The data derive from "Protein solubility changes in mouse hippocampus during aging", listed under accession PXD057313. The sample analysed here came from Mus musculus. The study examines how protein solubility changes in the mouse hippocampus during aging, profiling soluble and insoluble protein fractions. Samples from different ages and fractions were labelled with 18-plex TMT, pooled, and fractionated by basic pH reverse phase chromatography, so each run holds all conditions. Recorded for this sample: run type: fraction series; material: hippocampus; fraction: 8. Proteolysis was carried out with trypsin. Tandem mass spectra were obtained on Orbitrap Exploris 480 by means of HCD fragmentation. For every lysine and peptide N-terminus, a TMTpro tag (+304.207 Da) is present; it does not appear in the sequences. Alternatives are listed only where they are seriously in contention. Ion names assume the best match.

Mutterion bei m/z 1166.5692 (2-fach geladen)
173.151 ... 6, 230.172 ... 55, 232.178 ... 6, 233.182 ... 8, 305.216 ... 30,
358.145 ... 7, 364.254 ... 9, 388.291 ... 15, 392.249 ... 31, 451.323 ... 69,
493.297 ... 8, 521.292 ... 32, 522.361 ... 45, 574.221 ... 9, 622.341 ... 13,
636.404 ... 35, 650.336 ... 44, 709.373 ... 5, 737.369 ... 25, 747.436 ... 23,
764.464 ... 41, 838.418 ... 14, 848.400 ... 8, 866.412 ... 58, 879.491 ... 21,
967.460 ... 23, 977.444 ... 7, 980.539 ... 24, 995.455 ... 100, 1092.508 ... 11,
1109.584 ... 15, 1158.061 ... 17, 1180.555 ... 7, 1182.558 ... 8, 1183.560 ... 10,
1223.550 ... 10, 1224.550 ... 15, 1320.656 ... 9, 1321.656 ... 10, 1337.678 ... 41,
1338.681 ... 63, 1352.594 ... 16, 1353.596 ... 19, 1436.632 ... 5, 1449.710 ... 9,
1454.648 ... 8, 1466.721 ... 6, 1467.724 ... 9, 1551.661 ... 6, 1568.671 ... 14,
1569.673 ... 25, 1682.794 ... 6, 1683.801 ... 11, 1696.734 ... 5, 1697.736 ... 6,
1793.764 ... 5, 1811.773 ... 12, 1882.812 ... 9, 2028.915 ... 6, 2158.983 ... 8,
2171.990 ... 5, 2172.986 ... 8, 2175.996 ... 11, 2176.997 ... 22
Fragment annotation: 305.216 -> tag ion, 358.145 -> int(EPM), 364.254 -> a1, 392.249 -> b1, 451.323 -> y1, 493.297 -> a2, 521.292 -> b2, 522.361 -> y2, 574.221 -> int(PMETD), 622.341 -> a3, 636.404 -> y3, 650.336 -> b3, 709.373 -> a4, 737.369 -> b4, 747.436 -> y4-NH3, 764.464 -> y4, 838.418 -> a5, 848.400 -> b5-H2O, 866.412 -> b5, 879.491 -> y5, 967.460 -> a6, 977.444 -> b6-H2O, 980.539 -> y6, 995.455 -> b6, 1092.508 -> b7, 1109.584 -> y7, 1158.061 -> p-NH3 2+, 1223.550 -> b8, 1224.550 -> b8 isotope, 1320.656 -> y9-NH3, 1321.656 -> y9-NH3 isotope, 1337.678 -> y9, 1338.681 -> y9 isotope, 1352.594 -> b9, 1353.596 -> b9 isotope, 1466.721 -> y10, 1467.724 -> y10 isotope, 1568.671 -> b11, 1569.673 -> b11 isotope, 1682.794 -> y12, 1683.801 -> y12 isotope, 1696.734 -> b12, 1697.736 -> b12 isotope
Best hit: SEESEEPMETDQNAK - 0.99
Molecular formula: C83[13C]14H156N20[15N]4O39S | Share of listed intensity explained: 81% | Bond coverage: 14 of 14 | Taxon: Mus musculus | Neutral mass: 2331.124 Da | Order not fixed by the main ion series: none